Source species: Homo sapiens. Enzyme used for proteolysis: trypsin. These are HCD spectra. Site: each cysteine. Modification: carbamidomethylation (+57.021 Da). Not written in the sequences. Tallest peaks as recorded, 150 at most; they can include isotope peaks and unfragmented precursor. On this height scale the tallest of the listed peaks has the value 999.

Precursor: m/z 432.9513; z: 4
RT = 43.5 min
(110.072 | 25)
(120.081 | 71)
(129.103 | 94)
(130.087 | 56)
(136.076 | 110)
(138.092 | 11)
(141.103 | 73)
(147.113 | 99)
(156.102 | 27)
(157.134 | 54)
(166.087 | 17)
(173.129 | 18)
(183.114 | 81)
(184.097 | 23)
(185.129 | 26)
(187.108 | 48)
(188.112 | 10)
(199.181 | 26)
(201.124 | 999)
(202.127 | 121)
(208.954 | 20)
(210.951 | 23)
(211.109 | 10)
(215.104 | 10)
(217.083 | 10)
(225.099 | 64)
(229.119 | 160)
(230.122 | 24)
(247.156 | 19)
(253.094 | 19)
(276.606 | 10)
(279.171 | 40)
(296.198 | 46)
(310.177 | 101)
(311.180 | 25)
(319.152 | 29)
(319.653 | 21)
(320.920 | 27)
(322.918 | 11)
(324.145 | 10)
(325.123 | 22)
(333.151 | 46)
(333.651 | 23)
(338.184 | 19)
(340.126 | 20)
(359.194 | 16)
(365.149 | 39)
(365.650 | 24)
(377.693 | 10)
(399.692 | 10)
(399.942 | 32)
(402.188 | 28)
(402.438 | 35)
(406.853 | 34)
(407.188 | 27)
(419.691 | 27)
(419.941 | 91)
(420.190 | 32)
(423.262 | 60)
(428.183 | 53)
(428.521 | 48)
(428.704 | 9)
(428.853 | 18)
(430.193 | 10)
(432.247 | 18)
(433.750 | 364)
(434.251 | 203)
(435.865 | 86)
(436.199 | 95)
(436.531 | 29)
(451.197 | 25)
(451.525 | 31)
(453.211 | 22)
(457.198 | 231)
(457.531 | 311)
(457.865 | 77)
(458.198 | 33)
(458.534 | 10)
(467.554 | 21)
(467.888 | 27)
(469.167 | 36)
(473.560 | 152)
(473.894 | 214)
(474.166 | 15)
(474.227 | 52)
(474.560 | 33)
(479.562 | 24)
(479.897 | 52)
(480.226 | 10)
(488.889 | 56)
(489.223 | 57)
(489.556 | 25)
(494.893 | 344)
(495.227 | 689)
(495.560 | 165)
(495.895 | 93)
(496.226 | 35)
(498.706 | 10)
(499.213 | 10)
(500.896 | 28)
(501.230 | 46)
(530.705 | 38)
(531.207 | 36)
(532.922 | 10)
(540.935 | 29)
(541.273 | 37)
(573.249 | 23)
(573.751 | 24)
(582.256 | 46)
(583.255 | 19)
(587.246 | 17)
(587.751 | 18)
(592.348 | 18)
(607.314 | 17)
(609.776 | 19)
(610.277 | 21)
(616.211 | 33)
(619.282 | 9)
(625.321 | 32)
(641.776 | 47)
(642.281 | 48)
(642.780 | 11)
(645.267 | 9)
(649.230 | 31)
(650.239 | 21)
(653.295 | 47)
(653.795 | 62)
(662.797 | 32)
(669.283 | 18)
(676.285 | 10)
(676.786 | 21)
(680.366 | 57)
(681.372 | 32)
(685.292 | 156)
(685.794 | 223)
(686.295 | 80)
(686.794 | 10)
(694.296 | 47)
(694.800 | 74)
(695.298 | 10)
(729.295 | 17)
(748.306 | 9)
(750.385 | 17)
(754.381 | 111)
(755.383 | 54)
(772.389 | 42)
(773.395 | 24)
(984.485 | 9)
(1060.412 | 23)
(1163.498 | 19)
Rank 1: DLISHDEM[Oxidation]FSDIYK
Chance of being right: 99%
Competing matches: none close
Theoretical neutral mass: 1727.7713 Da
Precursor mass error: +2.8 ppm
Explained intensity: 37%
Bonds covered: 8 of 13
Protein match: Translationally-controlled tumor protein (TPT1, P13693)
Location: 6-19
Observed mass: 1727.776 Da
Order not shown by the fragments: D1-L2, S4-H5, D6-M8, S10-D11
Peak annotations:
mz,ion
110.072,Imm-H
120.081,Imm-F
129.103,y1-H2O
130.087,y1-NH3
136.076,Imm-Y
147.113,y1
201.124,a2
202.127,a2 M+1
211.109,b2-H2O
229.119,b2
230.122,b2 M+1
310.177,y2
311.180,y2 M+1
338.184,internal-ISH
340.126,internal-SHD
377.693,y6-H2O++
423.262,y3
453.211,internal-ISHD
469.167,internal-SHDE
500.896,y12+++
501.230,y12+++ M+1
573.249,y9-H2O++
573.751,y9-H2O++ M+1
582.256,y9++
587.246,b10-H2O++
587.751,b10-H2O++ M+1
607.314,y5-H2O
625.321,y5
641.776,y10-H2O++
642.281,y10-H2O++ M+1
642.780,y10-H2O++ M+2
685.292,y11-H2O++
685.794,y11-H2O++ M+1
686.295,y11-H2O++ M+2
686.794,y11-H2O++ M+3
694.296,y11++
694.800,y11++ M+1
695.298,y11++ M+2
754.381,y6-H2O
755.383,y6-H2O M+1
772.389,y6
773.395,y6 M+1
1163.498,y9